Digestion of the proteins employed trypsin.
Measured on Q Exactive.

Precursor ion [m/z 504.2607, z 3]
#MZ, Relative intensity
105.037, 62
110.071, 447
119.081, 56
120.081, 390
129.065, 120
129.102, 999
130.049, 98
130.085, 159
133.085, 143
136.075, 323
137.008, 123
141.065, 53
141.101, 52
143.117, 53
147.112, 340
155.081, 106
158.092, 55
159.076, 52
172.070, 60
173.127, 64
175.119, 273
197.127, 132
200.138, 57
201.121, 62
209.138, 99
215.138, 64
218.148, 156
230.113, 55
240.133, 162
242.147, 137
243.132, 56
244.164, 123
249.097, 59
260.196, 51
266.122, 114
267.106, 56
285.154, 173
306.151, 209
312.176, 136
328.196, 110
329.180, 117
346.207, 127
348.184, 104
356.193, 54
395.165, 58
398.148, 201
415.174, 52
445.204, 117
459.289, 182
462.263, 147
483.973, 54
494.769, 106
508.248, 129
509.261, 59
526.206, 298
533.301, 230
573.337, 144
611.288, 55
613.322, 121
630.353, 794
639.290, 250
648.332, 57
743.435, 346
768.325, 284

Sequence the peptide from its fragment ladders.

The precursor sits at m/z 504.2607 with charge 3+, so the neutral mass is 1509.760 Da.

y series, reading in from the C-terminus, initial value water plus a proton (19.018):
y1 147.112: +128.094 = K
y2 218.148: +71.036 = A
y3 346.207: +128.059 = Q
y4 459.289: +113.082 = L/I
y5 573.337: +114.048 = N
y6 630.353: +57.016 = G
y7 743.435: +113.082 = L/I
Gap between the last y ion and the whole peptide (MH+): 767.33 = a gap, left open

b ions read from the N-terminal end; the starting point is a proton (1.007):
b? 398.148: +397.141 = a gap, left open
b? 526.206: +128.058 = Q
b? 639.290: +113.084 = L/I
b? 768.325: +129.035 = E

What the steps support is (397.141 Da)QLELGNLQAK; they leave the rest open. I and L are not distinguished.

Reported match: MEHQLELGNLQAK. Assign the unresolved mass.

Gap 397.141 -> MEH (397.142)
Whole peptide: calculated 1509.761 Da, measured 1509.760.

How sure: firm
Peak annotations: y1 at 147.112, y2 at 218.148, y3 at 346.207, y4 at 459.289, y5 at 573.337, y6 at 630.353, y7 at 743.435, b3 at 398.148, b4 at 526.206, b5 at 639.290, b6 at 768.325, y1-H2O at 129.102, y1-NH3 at 130.085, y2-H2O at 200.138, y2-NH3 at 201.121, y3-H2O at 328.196, y3-NH3 at 329.180, y6-NH3 at 613.322, int(LGN) at 285.154, int(NLQ) at 356.193, int(EHQ) at 395.165, int(EHQL) at 508.248, immonium H at 110.071